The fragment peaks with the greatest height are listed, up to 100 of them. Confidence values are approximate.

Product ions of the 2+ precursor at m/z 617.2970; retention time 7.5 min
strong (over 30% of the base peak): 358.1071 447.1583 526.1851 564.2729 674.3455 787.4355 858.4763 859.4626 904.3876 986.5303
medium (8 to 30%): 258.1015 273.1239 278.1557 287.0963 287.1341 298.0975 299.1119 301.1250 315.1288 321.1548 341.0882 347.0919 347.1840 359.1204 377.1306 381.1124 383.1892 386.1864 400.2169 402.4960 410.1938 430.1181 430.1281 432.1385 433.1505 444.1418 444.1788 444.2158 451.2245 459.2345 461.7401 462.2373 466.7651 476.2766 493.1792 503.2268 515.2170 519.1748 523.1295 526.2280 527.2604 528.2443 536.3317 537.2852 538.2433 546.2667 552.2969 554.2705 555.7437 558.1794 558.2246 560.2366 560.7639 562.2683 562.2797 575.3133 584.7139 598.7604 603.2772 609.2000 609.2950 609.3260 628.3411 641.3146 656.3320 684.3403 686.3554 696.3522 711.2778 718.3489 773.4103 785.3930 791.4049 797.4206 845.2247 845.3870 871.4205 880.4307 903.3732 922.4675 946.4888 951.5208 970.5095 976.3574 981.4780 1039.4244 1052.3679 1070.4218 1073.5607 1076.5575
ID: C[+57.0215]SQAIINYHK
Reliability: fairly confident, 90%
Runners-up: none found
Modifications: carbamidomethylation on C1
Chemical formula: C53H84N16O16S
Calculated monoisotopic mass: 1232.5972 Da
Cleavages seen: 5 of 9
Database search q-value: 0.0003
Order taken from the database: I6-K10
Marked peaks: 447.1583 b4; 537.2852 y9++; 560.2366 b5; 787.4355 y6; 858.4763 y7; 986.5303 y8; 1073.5607 y9

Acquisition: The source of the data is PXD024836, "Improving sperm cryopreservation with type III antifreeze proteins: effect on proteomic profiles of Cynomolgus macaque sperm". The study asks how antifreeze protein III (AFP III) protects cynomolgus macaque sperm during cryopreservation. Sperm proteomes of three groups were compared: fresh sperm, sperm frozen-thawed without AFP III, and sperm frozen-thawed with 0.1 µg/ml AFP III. Protein digestion was performed with trypsin. The mass spectrometer was timsTOF Pro.